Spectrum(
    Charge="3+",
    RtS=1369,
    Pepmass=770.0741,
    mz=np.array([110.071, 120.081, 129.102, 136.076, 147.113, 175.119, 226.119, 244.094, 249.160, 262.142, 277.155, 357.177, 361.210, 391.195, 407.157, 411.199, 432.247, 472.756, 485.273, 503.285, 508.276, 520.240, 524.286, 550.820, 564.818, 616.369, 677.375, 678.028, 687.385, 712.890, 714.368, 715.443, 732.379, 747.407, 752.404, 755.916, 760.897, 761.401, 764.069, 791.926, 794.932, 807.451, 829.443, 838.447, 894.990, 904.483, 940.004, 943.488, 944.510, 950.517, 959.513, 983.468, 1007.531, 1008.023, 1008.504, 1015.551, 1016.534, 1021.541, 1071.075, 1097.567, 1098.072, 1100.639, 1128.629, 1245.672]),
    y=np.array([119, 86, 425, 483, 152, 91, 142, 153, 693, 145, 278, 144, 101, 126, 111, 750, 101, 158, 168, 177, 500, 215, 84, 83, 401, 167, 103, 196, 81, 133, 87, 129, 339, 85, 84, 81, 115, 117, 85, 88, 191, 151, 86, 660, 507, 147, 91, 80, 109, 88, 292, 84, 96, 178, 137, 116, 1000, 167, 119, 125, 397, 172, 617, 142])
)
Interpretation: IYNELSSQKTGEDKVIAAVDK [0.99]
Elemental formula: C100H166N26O36; Precursor mass error: +2.0 ppm; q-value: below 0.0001; Protein match: Uncharacterized protein (Amuc_0126, B2ULS6); Location: 717-737; Residues the ladder does not order: S7-Q8, T10-K14
Assigned peaks:
- 129.102: y1-18
- 136.076: imm(Y)
- 147.113: y1
- 244.094: NE internal
- 249.160: a2
- 262.142: y2
- 277.155: b2
- 357.177: NEL internal
- 361.210: y3
- 391.195: b3
- 407.157: YNE internal
- 432.247: y4
- 485.273: y5-18
- 503.285: y5
- 520.240: b4
- 616.369: y6
- 678.028: y19(3+)
- 687.385: y13(2+)
- 715.443: y7
- 732.379: y20(3+)
- 764.069: p-18(3+)
- 794.932: y15(2+)
- 829.443: y16-18(2+)
- 838.447: y16(2+)
- 894.990: y17(2+)
- 950.517: y18-18(2+)
- 959.513: y18(2+)
- 1007.531: y19-18(2+)
- 1008.023: y19-17(2+)
- 1016.534: y19(2+)
- 1098.072: y20(2+)
- 1245.672: y12

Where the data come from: The biological material was derived from Akkermansia muciniphila ATCC BAA-835. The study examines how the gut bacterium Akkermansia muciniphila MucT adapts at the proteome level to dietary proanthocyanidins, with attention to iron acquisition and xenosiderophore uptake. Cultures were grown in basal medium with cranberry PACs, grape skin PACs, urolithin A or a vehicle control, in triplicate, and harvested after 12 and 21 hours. The protease here was trypsin. Instrument: Orbitrap Exploris 480; fragmentation: HCD.